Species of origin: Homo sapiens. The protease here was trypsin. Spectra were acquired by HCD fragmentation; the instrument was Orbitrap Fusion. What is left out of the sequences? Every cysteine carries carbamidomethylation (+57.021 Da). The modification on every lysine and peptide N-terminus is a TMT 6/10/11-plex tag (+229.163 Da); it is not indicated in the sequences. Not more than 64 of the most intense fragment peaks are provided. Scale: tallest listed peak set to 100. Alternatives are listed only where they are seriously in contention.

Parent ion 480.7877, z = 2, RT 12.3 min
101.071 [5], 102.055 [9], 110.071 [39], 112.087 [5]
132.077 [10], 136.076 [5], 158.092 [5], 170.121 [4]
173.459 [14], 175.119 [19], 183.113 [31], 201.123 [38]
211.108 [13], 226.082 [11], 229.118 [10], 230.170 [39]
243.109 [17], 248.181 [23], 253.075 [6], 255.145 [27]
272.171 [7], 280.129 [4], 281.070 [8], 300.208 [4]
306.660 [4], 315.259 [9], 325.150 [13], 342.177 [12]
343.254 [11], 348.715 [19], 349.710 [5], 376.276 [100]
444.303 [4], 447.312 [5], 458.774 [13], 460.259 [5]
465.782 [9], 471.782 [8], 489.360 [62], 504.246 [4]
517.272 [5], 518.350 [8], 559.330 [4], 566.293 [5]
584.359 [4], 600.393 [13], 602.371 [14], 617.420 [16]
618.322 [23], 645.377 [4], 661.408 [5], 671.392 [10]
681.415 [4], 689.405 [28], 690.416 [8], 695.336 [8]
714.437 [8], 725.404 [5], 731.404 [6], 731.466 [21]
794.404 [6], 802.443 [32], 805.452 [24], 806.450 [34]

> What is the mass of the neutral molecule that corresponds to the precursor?
Take the m/z, subtract 1.00728, multiply what remains by 2, and you get 959.561 Da.

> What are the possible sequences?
{"ITGTSPR": "99%"}

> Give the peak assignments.
* 175.119 = y1
* 272.171 = y2
* 517.272 = y5
* 618.322 = y6
* 343.254 = b1
* 444.303 = b2
* 602.371 = b4
* 689.405 = b5
* 158.092 = y1-17
* 255.145 = y2-17
* 342.177 = y3-17
* 584.359 = b4-18
* 671.392 = b5-18
* 315.259 = a1
* 661.408 = a5
* 471.782 = p-18^2
* 112.087 = Imm-R-17
* 230.170 = tag ion

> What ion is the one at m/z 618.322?
The ion y6 gives the peak at m/z 618.322; it corresponds to the last 6 residues (TGTSPR), charge 1+.